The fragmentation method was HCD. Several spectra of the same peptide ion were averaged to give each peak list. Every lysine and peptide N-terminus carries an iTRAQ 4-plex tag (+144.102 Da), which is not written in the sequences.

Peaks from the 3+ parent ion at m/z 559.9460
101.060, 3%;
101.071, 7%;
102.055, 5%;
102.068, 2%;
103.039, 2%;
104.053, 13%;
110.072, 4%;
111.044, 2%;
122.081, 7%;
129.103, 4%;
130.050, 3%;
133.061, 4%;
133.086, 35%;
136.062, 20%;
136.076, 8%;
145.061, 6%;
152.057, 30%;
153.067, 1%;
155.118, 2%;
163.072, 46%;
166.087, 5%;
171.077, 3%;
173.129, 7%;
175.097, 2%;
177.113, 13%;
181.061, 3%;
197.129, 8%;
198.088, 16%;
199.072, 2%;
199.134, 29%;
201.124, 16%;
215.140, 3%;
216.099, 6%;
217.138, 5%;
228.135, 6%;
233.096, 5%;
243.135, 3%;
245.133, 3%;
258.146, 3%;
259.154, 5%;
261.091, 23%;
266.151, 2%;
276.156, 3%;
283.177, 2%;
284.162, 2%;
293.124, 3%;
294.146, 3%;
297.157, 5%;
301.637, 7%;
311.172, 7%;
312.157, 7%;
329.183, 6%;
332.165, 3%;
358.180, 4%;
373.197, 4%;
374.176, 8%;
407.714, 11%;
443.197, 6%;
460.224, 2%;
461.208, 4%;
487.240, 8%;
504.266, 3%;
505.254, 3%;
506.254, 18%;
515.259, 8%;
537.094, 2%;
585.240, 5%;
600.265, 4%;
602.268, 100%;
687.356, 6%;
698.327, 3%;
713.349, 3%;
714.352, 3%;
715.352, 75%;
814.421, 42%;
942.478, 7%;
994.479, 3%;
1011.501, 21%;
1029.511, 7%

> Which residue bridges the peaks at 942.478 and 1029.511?
Observed 87.033, residue mass 87.032, matched to serine (S).

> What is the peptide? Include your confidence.
NNNDLVQSIMELSG (prob. 99%)

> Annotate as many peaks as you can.
602.268: b4; 715.352: b5; 163.072: y2; 814.421: b6; 261.091: internal ME; 1011.501: b8-H2O; 198.088: internal QS-H2O; 201.124: internal SI; 104.053: immonium M; 487.240: b3; 374.176: internal IME; 311.172: internal QSI-H2O; 173.129: internal SI-CO; 1029.511: b8; 942.478: b7; 101.071: immonium Q; 228.135: internal VQ; 216.099: internal QS; 145.061: y2-H2O; 687.356: a5; 329.183: internal QSI; 585.240: b4-NH3; 102.055: immonium E; 217.138: internal IM-CO; 259.154: b1; 233.096: internal ME-CO; 373.197: b2; 461.208: internal SIME; 245.133: internal IM; 215.140: internal EL-CO; 258.146: y3-H2O; 698.327: b5-NH3; 332.165: internal SIM; 243.135: internal EL; 276.156: y3; 460.224: internal QSIM

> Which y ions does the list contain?
y2 and y3.